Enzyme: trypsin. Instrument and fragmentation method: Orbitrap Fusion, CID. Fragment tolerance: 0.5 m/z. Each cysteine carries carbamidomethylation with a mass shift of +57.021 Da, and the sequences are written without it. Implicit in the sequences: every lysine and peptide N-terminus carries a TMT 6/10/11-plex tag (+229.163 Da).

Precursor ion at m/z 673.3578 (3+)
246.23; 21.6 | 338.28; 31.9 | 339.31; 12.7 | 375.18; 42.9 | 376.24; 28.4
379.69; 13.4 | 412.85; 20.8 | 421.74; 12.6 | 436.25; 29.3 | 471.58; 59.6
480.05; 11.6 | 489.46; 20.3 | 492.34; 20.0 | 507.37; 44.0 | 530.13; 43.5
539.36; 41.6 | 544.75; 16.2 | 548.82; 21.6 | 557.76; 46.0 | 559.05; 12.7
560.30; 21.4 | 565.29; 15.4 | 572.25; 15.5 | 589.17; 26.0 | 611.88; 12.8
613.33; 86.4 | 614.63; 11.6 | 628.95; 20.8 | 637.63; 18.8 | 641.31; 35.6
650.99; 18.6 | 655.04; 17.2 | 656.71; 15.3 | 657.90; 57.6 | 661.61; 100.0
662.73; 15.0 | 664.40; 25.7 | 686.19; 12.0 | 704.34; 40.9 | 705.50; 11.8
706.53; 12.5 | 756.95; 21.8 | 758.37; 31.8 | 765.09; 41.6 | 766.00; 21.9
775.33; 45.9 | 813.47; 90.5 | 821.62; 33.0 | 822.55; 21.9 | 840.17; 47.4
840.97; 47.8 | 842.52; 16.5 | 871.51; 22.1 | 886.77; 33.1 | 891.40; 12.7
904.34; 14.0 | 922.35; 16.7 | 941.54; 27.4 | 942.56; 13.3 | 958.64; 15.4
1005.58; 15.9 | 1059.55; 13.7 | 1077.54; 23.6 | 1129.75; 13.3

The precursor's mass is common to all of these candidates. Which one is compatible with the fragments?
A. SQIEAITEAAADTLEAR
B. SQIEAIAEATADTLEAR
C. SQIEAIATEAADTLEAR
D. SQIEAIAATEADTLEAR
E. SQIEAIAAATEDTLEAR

SQIEAIAATEADTLEAR, choice D. The b and y ion matches total 7 for A, 8 for B, 8 for C, 10 for D and 8 for E.

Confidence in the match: 99%
Fragment matches: 813.47 is b14-H2O++; 613.33 is b10-H2O++; 657.90 is b11++; 557.76 is b9++; 775.33 is y7; 507.37 is b8++; 375.18 is y3; 704.34 is y6; 886.77 is b15++; 758.37 is b5; 589.17 is y5; 871.51 is b6; 756.95 is b13-H2O++; 548.82 is b9-H2O++; 246.23 is y2; 922.35 is b16++; 842.52 is y16-H2O++; 1005.58 is y9; 572.25 is y5-NH3; 904.34 is y8; 706.53 is b12-H2O++; 705.50 is y6 iso1